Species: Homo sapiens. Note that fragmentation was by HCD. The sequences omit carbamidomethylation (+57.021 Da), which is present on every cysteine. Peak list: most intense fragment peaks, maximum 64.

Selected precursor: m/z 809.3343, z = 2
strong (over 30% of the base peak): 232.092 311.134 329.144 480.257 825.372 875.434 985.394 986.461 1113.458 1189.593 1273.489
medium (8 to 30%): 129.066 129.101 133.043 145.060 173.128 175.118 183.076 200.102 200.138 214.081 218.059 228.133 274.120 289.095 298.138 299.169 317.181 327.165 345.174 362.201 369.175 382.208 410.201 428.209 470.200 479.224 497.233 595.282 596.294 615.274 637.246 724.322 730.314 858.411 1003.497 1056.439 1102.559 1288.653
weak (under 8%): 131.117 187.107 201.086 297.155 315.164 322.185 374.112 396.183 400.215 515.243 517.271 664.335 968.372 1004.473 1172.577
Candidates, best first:
  SGSLCGACTEDGTFR, 99%
Mods: only the fixed ones
Formula: C63H100N20O26S2
Calculated mass: 1616.6559 Da
Precursor error: -1.1 ppm
Backbone bonds with an ion: 12 of 14
Protein match: Pappalysin-2 (PAPPA2, Q9BXP8)
Location: 877-891
Neutral mass: 1616.654 Da
Order taken from the database: S1-G2, G12-T13
Peaks accounted for: 175.12 y1 +R; 322.19 y2 +F; 480.26 y4 +GT; 595.28 y5 +D; 724.32 y6 +E; 825.37 y7 +T; 985.39 y8 +C; 1056.44 y9 +A; 1113.46 y10 +G; 1273.49 y11 +C; 637.25 y11(2+); 145.06 b2 +SG; 232.09 b3 +S; 345.17 b4 +L; 968.37 y8-17; 214.08 b3-18; 327.17 b4-18; 317.18 a4; 129.07 internal GA; 218.06 internal CG; 274.12 internal LC; 289.10 internal CGA; 133.04 imm C(cam)
Further peaks fit a co-eluting peptide: EAQVSVQPNFQQDK (2+), giving 201.09 b2; 329.14 b3; 428.21 b4; 515.24 b5; 1004.47 y8